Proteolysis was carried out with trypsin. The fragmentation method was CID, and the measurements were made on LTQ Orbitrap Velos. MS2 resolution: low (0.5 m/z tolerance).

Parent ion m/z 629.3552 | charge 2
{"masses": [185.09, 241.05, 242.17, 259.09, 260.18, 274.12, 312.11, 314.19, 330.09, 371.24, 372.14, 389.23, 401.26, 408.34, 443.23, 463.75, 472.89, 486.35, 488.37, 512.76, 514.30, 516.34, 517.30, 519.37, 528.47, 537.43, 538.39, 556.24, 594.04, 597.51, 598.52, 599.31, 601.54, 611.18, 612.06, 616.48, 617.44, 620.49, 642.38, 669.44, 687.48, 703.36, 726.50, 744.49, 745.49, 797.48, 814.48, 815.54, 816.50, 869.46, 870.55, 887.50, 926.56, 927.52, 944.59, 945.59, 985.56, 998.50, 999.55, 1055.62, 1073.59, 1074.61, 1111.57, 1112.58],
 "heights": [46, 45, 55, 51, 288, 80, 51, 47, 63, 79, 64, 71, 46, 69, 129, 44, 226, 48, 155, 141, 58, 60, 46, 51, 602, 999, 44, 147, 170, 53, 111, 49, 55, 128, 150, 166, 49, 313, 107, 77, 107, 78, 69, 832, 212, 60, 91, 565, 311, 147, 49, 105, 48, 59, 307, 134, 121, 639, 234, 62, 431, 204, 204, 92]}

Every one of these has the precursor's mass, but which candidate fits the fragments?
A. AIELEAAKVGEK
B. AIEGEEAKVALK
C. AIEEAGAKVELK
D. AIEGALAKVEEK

Answer: C

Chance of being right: 99%
Labelled peaks: [(260.18, "y2"), (389.23, "y3"), (488.37, "y4"), (616.48, "y5"), (687.48, "y6"), (744.49, "y7"), (815.54, "y8"), (408.34, "y8^2"), (944.59, "y9"), (472.89, "y9^2"), (1073.59, "y10"), (537.43, "y10^2"), (594.04, "y11^2"), (185.09, "b2"), (314.19, "b3"), (443.23, "b4"), (514.30, "b5"), (642.38, "b7"), (869.46, "b9"), (998.50, "b10"), (1111.57, "b11"), (242.17, "y2-H2O"), (371.24, "y3-H2O"), (669.44, "y6-H2O"), (726.50, "y7-H2O"), (797.48, "y8-H2O"), (926.56, "y9-H2O"), (927.52, "y9-NH3"), (1055.62, "y10-H2O"), (528.47, "y10-H2O^2"), (486.35, "a5"), (620.49, "precursor-H2O^2"), (617.44, "y5 M+1"), (745.49, "y7 M+1"), (816.50, "y8 M+1"), (870.55, "b9 M+1"), (945.59, "y9 M+1"), (999.55, "b10 M+1"), (1074.61, "y10 M+1"), (1112.58, "b11 M+1")]